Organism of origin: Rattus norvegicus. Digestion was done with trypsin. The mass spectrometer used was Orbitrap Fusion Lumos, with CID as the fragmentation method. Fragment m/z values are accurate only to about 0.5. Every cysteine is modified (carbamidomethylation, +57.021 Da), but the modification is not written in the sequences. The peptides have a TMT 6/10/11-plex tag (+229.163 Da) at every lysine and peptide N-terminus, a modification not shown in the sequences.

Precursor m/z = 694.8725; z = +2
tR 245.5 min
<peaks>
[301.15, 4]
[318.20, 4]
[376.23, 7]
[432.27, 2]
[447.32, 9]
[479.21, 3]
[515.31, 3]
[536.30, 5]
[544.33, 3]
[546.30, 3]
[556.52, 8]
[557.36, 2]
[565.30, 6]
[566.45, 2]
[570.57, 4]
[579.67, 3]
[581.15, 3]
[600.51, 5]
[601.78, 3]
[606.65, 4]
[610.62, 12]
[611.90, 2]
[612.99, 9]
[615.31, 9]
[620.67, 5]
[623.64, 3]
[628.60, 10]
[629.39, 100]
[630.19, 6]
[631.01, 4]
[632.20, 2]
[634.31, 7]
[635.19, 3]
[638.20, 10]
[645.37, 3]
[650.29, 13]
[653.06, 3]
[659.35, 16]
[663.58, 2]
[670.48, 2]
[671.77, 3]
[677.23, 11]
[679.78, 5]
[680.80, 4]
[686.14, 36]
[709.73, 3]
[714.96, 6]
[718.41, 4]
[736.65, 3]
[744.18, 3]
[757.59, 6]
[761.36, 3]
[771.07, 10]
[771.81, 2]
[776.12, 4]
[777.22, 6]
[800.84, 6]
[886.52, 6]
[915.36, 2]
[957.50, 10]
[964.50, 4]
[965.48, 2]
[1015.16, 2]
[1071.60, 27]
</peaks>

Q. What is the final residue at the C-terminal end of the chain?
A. That is leucine or isoleucine (L/I).

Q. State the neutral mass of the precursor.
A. Applying (m/z − 1.00728) × 2 yields 1387.730 Da.

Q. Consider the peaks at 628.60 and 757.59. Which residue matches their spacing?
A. A difference of 128.99 is observed; it matches glutamate (E), residue mass 129.04.

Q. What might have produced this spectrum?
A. WVIEEANWL [very high]

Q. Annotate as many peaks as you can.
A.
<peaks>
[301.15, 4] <?>
[318.20, 4] <y2>
[376.23, 7] <?>
[432.27, 2] <y3>
[447.32, 9] <?>
[479.21, 3] <?>
[515.31, 3] <b2>
[536.30, 5] <?>
[544.33, 3] <?>
[546.30, 3] <?>
[556.52, 8] <?>
[557.36, 2] <?>
[565.30, 6] <?>
[566.45, 2] <?>
[570.57, 4] <?>
[579.67, 3] <?>
[581.15, 3] <?>
[600.51, 5] <a3>
[601.78, 3] <?>
[606.65, 4] <?>
[610.62, 12] <b3-H2O>
[611.90, 2] <?>
[612.99, 9] <?>
[615.31, 9] <y5-NH3>
[620.67, 5] <?>
[623.64, 3] <?>
[628.60, 10] <b3>
[629.39, 100] <?>
[630.19, 6] <?>
[631.01, 4] <?>
[632.20, 2] <?>
[634.31, 7] <?>
[635.19, 3] <?>
[638.20, 10] <?>
[645.37, 3] <?>
[650.29, 13] <?>
[653.06, 3] <?>
[659.35, 16] <?>
[663.58, 2] <?>
[670.48, 2] <?>
[671.77, 3] <?>
[677.23, 11] <?>
[679.78, 5] <?>
[680.80, 4] <?>
[686.14, 36] <prec-H2O²⁺>
[709.73, 3] <?>
[714.96, 6] <?>
[718.41, 4] <?>
[736.65, 3] <?>
[744.18, 3] <?>
[757.59, 6] <b4>
[761.36, 3] <y6>
[771.07, 10] <?>
[771.81, 2] <?>
[776.12, 4] <?>
[777.22, 6] <?>
[800.84, 6] <?>
[886.52, 6] <b5>
[915.36, 2] <?>
[957.50, 10] <b6>
[964.50, 4] <?>
[965.48, 2] <?>
[1015.16, 2] <?>
[1071.60, 27] <b7>
</peaks>

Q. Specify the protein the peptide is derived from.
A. Glycine N-methyltransferase (Gnmt, P13255), residues 111 to 119.

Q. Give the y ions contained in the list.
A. y2, y3 and y6.